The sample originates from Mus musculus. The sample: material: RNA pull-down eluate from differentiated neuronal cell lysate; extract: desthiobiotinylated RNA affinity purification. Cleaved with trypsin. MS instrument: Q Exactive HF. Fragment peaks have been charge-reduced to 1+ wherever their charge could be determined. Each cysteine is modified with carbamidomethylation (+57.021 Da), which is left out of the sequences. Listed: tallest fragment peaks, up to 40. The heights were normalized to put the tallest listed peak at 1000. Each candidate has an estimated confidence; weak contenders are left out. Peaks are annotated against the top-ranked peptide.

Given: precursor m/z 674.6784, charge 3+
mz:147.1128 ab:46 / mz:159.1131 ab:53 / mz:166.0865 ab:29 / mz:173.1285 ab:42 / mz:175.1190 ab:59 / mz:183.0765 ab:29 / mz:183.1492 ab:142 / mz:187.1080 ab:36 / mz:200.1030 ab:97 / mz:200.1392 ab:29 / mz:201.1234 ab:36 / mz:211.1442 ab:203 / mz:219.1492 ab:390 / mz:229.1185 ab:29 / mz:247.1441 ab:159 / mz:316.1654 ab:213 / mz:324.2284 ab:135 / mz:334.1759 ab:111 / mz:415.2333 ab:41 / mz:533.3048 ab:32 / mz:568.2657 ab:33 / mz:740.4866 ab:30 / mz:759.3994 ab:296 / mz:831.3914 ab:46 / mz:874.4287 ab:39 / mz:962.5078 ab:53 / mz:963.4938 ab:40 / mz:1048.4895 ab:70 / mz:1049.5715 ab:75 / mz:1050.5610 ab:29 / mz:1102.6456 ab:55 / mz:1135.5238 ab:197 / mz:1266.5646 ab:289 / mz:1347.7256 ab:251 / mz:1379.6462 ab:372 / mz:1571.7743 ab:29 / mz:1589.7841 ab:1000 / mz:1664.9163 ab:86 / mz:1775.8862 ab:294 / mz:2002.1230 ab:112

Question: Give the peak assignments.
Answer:
ion	m/z
y1+ +R	175.1190
y4+ +KTE	533.3048
y6+ +PE	759.3994
y7+ +D	874.4287
y9+ +SS	1048.4895
y10+ +S	1135.5238
y10++	568.2657
y11+ +M	1266.5646
y12+ +I	1379.6462
y14+ +PI	1589.7841
y16+ +SV	1775.8862
b2+ +FV	247.1441
b3+ +S	334.1759
y14-H2O+	1571.7743
b3-H2O+	316.1654
b4-H2O+	415.2333
a2+	219.1492
int(VS-CO)	159.1131
int(PI-CO)	183.1492
int(VS)	187.1080
int(PI)	211.1442
int(PII)	324.2284

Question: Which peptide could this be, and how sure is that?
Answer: FVSVPIIMSSSDPEKTER - very high

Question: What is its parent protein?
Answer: NEDD4-binding protein 2-like 2 (N4bp2, F8VQG7), residues 499 to 516.